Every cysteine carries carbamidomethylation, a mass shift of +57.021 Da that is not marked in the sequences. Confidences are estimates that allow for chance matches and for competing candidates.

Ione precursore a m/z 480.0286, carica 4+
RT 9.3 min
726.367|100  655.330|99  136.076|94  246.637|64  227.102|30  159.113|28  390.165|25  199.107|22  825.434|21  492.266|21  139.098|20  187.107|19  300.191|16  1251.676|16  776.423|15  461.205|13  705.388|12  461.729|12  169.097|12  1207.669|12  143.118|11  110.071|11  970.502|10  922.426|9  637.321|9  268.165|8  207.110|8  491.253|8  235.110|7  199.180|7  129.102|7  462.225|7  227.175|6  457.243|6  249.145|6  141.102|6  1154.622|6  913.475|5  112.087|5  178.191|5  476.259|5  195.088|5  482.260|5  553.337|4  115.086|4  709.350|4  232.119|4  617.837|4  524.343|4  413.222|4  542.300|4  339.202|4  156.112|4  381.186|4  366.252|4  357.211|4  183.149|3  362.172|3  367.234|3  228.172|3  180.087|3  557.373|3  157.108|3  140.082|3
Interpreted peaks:
- 491.253: y5+
- 705.388: y7+ +TL
- 776.423: y8+ +A
- 913.475: y9+ +H
- 457.243: y9++
- 970.502: y10+ +G
- 542.300: y11++ +I
- 1154.622: y12+ +A
- 1251.676: y13+ +P
- 228.172: b2+ +VK
- 553.337: b5+ +VEP
- 157.108: y1-H2O+
- 617.837: y13-NH3++
- 268.165: b5-H2O++
- 110.071: immonium H
- 112.087: immonium R-NH3
Proposed peptide: VKVEPIPAIGHATLGTASR, probability 90%
Molecular formula: C85H145N25O25; Matched intensity: 13%; Backbone bonds with an ion: 10 of 18; Measured neutral mass: 1916.085 Da; Order not shown by the fragments: V1-K2, V3-P5, T13-L14, G15-R19

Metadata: The protease here was trypsin. Measurements were performed with Orbitrap Fusion Lumos as the instrument.